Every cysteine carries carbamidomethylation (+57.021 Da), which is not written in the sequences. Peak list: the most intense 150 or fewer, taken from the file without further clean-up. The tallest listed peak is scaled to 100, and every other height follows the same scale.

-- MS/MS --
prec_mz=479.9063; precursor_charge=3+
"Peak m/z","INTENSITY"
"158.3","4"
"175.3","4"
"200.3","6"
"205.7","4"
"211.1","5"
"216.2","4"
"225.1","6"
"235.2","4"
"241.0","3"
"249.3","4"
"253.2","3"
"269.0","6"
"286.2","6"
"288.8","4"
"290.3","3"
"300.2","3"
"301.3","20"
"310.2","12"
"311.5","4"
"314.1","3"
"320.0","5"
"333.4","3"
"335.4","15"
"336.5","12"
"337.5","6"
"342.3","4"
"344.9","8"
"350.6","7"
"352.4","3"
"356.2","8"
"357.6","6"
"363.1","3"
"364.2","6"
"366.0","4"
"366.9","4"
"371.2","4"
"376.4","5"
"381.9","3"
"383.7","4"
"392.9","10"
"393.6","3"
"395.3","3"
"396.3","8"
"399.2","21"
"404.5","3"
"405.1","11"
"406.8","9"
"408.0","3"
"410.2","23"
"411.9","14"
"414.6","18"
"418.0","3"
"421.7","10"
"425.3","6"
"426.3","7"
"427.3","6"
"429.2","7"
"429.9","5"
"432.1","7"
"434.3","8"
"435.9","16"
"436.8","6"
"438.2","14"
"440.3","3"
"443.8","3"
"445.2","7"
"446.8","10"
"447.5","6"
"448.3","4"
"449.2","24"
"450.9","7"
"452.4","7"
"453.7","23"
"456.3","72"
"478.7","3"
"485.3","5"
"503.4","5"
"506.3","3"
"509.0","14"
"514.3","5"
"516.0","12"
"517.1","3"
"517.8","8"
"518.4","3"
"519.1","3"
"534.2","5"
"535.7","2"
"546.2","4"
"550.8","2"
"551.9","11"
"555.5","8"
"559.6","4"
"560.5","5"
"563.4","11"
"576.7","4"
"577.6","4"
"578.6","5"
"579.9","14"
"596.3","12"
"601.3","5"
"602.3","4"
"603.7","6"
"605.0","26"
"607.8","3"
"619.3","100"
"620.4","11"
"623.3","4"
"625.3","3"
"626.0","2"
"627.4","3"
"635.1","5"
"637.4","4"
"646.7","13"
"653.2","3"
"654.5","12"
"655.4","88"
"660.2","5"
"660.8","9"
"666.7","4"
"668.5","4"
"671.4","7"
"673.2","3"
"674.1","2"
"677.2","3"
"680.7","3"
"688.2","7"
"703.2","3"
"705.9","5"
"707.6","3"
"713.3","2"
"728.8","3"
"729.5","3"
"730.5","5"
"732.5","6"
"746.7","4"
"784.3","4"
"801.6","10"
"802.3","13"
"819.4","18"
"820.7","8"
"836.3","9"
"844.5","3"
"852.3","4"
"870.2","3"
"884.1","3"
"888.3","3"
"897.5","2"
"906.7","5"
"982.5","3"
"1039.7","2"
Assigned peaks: b(6)++ or y(5)++ 310.2, y(3) 399.2, y(7)++ or b(8)++ 410.2, y(4)-H2O 438.2, y(8)++ 453.7, y(4) 456.3, y(9)++ 517.8, b(11)-H2O++ 579.9, y(11)++ 605.0, y(5) or b(6) 619.3, y(12)++ 655.4, y(7)-NH3 or b(8)-NH3 802.3, y(7) or b(8) 819.4, b(9) 982.5
Proposed peptide: KTSSQSSIYGHSR 0.99
Formula: C59H96N20O22 | Calculated mass: 1436.7008 Da | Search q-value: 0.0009 | Protein match: Protein SSD1 (SSD1, P24276) | Protein positions: 149-161 | Protein's organism: Saccharomyces cerevisiae | Measured neutral mass: 1436.697 Da | Stretches of unproven order: S6-Y9, H11-R13

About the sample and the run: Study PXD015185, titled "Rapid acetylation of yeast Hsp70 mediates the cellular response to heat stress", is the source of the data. The sample originates from Saccharomyces cerevisiae. Digested with trypsin. MS2 resolution: low (0.5 m/z tolerance).